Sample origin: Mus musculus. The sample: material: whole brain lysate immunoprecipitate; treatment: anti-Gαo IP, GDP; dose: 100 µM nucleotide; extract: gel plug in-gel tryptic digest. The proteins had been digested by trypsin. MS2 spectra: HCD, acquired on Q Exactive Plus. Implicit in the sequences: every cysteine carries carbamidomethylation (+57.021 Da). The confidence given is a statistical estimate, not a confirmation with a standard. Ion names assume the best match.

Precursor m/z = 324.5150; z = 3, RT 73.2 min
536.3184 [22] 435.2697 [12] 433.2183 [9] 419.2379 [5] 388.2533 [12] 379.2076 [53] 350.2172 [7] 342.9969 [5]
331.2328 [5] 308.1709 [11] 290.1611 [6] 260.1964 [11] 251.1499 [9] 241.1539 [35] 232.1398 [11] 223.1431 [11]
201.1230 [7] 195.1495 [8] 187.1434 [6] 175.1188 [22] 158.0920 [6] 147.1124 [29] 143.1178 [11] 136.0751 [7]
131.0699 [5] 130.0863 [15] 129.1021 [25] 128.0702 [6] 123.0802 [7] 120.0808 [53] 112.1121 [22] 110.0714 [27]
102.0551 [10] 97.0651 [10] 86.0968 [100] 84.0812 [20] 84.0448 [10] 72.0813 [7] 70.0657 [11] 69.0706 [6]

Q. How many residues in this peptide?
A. 9 residues long.

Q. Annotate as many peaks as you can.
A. 84.04 is immonium E-H2O; 84.08 is immonium K-NH3; 86.10 is immonium L/I; 102.06 is immonium E; 110.07 is immonium H; 120.08 is immonium F; 129.10 is y1-H2O; 130.09 is y1-NH3; 143.12 is a2; 147.11 is y1; 251.15 is LH internal; 260.20 is y2; 290.16 is b3-H2O; 308.17 is b3; 331.23 is y3; 388.25 is y4

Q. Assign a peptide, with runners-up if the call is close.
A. GLHFEGALK (99%)